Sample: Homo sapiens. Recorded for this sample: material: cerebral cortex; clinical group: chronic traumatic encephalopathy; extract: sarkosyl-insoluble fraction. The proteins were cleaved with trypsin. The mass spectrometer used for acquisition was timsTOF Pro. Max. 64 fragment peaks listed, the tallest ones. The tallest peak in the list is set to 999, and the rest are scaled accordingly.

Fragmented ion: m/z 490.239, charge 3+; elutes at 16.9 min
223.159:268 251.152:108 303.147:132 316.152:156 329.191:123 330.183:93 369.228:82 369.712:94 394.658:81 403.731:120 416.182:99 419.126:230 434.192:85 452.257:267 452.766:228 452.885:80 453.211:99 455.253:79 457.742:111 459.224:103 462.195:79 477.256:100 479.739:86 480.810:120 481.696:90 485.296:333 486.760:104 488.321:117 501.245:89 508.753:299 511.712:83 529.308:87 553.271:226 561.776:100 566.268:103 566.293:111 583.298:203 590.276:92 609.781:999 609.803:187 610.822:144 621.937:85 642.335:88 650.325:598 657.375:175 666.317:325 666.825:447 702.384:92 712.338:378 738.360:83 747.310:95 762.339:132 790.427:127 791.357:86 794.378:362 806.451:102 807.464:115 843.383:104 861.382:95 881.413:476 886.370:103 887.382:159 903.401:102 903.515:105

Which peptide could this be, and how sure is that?
HISDIC(pam)EN(deam)GRPR
Certainty: 98%

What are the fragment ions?
y(10)²⁺ 609.781; y(11)²⁺ iso1 666.825; y(6)-NH3 712.338; y(4) 485.296; y(11)²⁺ 666.317; y(8)²⁺ 508.753; a(2) 223.159; internal-C(pam)EN(deam) 419.126; y(5)-NH3 583.298; internal-ISD 316.152; b(5) 566.293; b(2) 251.152; y(9)²⁺ 566.268; y(7) 903.401; b(4) 453.211; b(10)-H2O²⁺ 590.276